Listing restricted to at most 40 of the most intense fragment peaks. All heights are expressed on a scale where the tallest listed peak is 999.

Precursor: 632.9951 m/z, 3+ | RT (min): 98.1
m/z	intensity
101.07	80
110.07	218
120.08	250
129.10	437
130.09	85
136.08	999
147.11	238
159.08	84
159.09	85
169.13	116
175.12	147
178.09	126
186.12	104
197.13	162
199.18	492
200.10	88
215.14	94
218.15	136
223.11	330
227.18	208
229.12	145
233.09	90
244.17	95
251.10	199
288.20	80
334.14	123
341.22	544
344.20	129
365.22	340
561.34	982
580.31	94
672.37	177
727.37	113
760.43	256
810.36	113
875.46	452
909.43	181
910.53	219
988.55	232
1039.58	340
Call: YSTAGKDSVLDAQPVFAK
Match confidence: secure
Mass error: +0.3 ppm | Bond coverage: 9 of 17 | Measured neutral mass: 1895.963 Da | Residues whose order the peaks leave open: Y1-S2, T3-S8, A12-Q13, P14-V15
Fragment assignments:
101.07 Q immonium
120.08 F immonium
129.10 y1-H2O
130.09 y1-NH3
136.08 Y immonium
147.11 y1
169.13 PV-CO internal
186.12 GK internal
197.13 PV internal
200.10 AQ internal
218.15 y2
223.11 a2
229.12 LD internal
233.09 b2-H2O
251.10 b2
334.14 b3-H2O
344.20 PVF internal
365.22 y3
561.34 y5
672.37 y6-NH3
760.43 y7
810.36 b8
875.46 y8
909.43 b9
988.55 y9

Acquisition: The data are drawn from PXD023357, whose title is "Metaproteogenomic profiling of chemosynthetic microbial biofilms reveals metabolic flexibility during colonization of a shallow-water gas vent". Sample conditions: organism: microbial mat metagenome (Epsilon- and Gammaproteobacteria); material: filamentous microbial biofilm; setting: shallow-water marine gas vent, about 3 m depth; extract: total protein, Laemmli buffer and urea, in-gel trypsin digest; method: label-free nanoLC-MS/MS, C18, Q Exactive HF, data-dependent acquisition. Protein cleavage by trypsin.